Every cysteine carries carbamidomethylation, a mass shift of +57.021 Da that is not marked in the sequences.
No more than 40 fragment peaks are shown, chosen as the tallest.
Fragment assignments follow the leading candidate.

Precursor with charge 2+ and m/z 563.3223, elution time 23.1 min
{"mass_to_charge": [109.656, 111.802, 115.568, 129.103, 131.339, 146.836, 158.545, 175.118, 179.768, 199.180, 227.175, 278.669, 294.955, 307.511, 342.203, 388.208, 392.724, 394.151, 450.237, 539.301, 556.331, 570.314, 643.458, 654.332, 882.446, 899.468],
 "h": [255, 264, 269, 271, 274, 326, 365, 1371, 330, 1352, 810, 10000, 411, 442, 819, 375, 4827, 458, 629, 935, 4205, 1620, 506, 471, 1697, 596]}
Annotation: 175.118 (y_1 +R), 556.331 (y_4 +PQR), 278.669 (y_4²⁺), 392.724 (y_6²⁺ +LD), 899.468 (y_7 +D), 450.237 (y_7²⁺), 227.175 (b_2 +II), 342.203 (b_3 +D), 570.314 (b_5 +LD), 539.301 (y_4-NH3), 654.332 (y_5-NH3), 882.446 (y_7-NH3), 199.180 (a_2)
Shortlist:
* IIDLDPQRR | secure
Theoretical neutral mass: 1124.6302 Da; Intensity explained: 87%; Backbone bonds with an ion: 4 of 8; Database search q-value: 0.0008; Protein match: 30S ribosomal protein S1 (rpsA, A0A0D8FSJ1); Organism: Ferrimicrobium acidiphilum; Measured neutral mass: 1124.630 Da

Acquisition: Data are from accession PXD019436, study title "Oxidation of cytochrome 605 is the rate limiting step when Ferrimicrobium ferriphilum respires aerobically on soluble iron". Species: Ferrimicrobium acidiphilum DSM 19497. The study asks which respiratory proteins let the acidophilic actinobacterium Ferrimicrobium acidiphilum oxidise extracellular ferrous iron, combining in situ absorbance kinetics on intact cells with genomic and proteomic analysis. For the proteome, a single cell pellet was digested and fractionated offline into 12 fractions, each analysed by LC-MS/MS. Sample details: strain: DSM 19497; material: cells. The proteins had been digested by trypsin. The fragmentation method was HCD, and the measurements were made on Orbitrap Fusion.